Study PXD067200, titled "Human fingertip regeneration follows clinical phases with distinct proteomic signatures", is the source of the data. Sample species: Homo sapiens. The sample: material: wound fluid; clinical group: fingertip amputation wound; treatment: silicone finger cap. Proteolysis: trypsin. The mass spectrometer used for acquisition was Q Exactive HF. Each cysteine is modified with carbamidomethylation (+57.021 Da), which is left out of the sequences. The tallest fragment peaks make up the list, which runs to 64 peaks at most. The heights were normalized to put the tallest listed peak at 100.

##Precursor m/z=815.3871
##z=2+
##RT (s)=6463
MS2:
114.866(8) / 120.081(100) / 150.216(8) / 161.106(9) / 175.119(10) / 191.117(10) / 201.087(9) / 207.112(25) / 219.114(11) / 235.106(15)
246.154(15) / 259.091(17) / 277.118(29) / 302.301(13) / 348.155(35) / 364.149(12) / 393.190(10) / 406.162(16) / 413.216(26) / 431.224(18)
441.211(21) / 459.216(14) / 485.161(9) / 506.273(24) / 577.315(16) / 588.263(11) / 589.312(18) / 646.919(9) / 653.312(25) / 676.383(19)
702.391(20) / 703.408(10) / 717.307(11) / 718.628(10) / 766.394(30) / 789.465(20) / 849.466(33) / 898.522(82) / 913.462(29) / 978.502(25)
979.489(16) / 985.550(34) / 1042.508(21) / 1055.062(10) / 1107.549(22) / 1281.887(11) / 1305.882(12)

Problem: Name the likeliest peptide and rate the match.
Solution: (pyro)-QLSFEEFIM(ox)LM(ox)AR 0.99

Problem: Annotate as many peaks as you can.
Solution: 120.081 = F immonium; 175.119 = y1+; 207.112 = b2-H2O+; 246.154 = y2+; 364.149 = SFE internal; 393.190 = y3+; 406.162 = FEE internal; 431.224 = a4+; 441.211 = b4-H2O+; 459.216 = b4+; 506.273 = y4+; 588.263 = b5+; 589.312 = y5-CH4SO+; 653.312 = y5+; 702.391 = y6-CH4SO+; 717.307 = b6+; 766.394 = y6+; 849.466 = y7-CH4SO+; 913.462 = y7+; 978.502 = y8-CH4SO+; 1042.508 = y8+; 1107.549 = y9-CH4SO+

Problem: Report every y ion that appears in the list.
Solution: y1, y2, y3, y4, y5, y6, y7 and y8.